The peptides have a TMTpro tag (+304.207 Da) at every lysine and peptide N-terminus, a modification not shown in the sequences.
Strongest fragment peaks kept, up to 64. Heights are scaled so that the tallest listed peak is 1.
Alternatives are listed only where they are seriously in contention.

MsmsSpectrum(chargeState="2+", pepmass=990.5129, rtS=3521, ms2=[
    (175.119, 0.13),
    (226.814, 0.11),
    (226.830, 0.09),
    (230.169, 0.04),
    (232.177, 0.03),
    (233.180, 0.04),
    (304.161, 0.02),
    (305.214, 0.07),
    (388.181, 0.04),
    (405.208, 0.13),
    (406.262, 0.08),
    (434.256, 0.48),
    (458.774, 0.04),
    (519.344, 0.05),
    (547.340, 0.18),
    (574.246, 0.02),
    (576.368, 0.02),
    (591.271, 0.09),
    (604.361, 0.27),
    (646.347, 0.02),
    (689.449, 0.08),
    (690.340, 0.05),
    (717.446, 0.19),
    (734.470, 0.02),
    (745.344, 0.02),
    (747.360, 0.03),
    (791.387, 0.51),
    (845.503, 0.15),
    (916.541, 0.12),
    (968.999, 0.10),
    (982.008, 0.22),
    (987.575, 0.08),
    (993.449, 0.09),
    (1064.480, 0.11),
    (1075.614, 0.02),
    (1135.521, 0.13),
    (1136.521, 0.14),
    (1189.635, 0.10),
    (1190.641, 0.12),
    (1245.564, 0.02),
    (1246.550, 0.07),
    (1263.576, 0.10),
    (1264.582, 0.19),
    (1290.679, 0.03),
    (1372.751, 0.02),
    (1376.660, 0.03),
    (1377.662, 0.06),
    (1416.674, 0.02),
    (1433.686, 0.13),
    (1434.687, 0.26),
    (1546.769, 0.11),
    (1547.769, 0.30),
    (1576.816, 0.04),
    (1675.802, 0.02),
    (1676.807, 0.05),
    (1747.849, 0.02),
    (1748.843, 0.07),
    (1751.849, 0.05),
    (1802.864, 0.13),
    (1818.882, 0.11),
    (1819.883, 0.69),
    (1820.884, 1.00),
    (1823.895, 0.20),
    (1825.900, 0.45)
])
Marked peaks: 175.12 -> y1 +R | 304.16 -> y2 +E | 405.21 -> y3 +T | 591.27 -> y5 +GE | 690.34 -> y6 +V | 791.39 -> y7 +T | 993.45 -> y9 +SD | 1064.48 -> y10 +A | 1135.52 -> y11 +A | 1263.58 -> y12 +Q | 1376.66 -> y13 +I | 1433.69 -> y14 +G | 1546.77 -> y15 +L | 434.26 -> b1 +E | 547.34 -> b2 +L | 604.36 -> b3 +G | 717.45 -> b4 +I | 845.50 -> b5 +Q | 916.54 -> b6 +A | 987.58 -> b7 +A | 1189.64 -> b9 +SD | 1290.68 -> b10 +T | 388.18 -> y3-NH3 | 574.25 -> y5-NH3 | 1245.56 -> y12-H2O | 1246.55 -> y12-NH3 | 406.26 -> a1 | 519.34 -> a2 | 576.37 -> a3 | 689.45 -> a4 | 305.21 -> intact tag | 1136.52 -> y11 isotope | 1190.64 -> b9 isotope
ID: ELGIQAASDTVGETER
Confidence: 99%
Mods: only the fixed ones
Precursor mass error: -1.0 ppm
Bond coverage: 13 of 15
Neutral mass: 1979.011 Da

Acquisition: Source organism: Bdellovibrio bacteriovorus HD100. Sample details: strain: HD100 and K-12 MG1655; material: cell pellet; genotype: wild type; medium: Ca/HEPES buffer. Digestion protease: trypsin. Data were collected on Orbitrap Fusion Lumos.